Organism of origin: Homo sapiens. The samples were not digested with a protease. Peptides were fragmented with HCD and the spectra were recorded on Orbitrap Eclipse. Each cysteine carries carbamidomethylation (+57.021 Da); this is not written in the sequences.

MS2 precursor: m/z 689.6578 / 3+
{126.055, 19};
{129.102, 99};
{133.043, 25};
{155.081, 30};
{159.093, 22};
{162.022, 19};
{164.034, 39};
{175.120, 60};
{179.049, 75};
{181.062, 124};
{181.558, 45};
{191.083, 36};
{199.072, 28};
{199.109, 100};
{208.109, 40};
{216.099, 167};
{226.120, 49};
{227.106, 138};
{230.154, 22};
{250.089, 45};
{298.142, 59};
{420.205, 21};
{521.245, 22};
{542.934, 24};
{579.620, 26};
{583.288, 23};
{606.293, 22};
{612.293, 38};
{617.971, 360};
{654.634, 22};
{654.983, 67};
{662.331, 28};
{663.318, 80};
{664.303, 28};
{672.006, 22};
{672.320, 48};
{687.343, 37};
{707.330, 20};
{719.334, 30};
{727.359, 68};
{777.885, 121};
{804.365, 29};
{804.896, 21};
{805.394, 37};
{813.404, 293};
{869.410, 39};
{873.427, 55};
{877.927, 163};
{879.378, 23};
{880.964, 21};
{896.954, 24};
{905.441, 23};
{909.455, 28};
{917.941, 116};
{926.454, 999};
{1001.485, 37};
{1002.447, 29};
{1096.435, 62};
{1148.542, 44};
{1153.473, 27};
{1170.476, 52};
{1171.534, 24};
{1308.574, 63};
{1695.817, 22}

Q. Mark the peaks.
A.
175.120,y1 +R
420.205,y3 +NM
583.288,y8²⁺
663.318,y9²⁺ +C
727.359,y10²⁺ +K
777.885,y11²⁺ +T
813.404,y12²⁺ +A
877.927,y13²⁺ +E
926.454,y14²⁺ +P
617.971,y14³⁺
216.099,b2 +SQ
687.343,y5-NH3
873.427,y6-NH3
1001.485,y7-NH3
1148.542,y8-NH3
1308.574,y9-NH3
804.896,y12-NH3²⁺
869.410,y13-NH3²⁺
917.941,y14-NH3²⁺
199.072,b2-NH3
199.109,internal PE-CO
226.120,internal QP
227.106,internal PE
230.154,internal TK
298.142,internal PEA
133.043,C(cam) immonium
159.093,W immonium
805.394,y12-NH3²⁺ M+1

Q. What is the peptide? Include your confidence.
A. {"SQPEATKCFQWQRNMR": 0.99}